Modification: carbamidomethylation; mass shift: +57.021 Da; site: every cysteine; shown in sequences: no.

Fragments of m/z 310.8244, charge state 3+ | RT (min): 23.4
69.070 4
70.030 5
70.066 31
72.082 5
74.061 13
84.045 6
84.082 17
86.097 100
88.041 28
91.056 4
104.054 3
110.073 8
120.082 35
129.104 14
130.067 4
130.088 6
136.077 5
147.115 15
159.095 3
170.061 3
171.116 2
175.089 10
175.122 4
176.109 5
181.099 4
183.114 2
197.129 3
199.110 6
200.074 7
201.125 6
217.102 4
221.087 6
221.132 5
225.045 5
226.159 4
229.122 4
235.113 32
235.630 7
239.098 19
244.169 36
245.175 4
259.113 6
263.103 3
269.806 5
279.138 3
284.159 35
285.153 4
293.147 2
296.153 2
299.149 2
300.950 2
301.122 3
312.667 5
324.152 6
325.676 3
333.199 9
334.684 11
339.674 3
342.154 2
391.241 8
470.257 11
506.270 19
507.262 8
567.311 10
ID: DFTPHWK
Confidence: 0.85
Other possibilities: anything else, 0.15
Monoisotopic mass: 929.4396 Da; Precursor error: +12.7 ppm; Share of listed intensity explained: 45%; Protein match: Transcriptional repressor p66-beta (GATAD2B, Q8WXI9); Residues: 426-432; Organism: Homo sapiens; Neutral mass: 929.451 Da
What each peak is:
y1: 147.12
y1++: 74.06
y2: 333.20
y3: 470.26
y3++: 235.63
y4: 567.31
y4++: 284.16
y5++: 334.68
b2: 263.10
y1-H2O: 129.10
y1-NH3: 130.09
y5-H2O++: 325.68
a1: 88.04
a2: 235.11
imm P: 70.07
imm K-NH3: 84.08
imm H: 110.07
imm F: 120.08
imm W: 159.10

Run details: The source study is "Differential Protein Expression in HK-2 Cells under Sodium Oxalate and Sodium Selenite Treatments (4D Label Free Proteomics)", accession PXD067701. This one is from Homo sapiens. Enzyme: trypsin. Spectra from Q Exactive, fragmentation method HCD.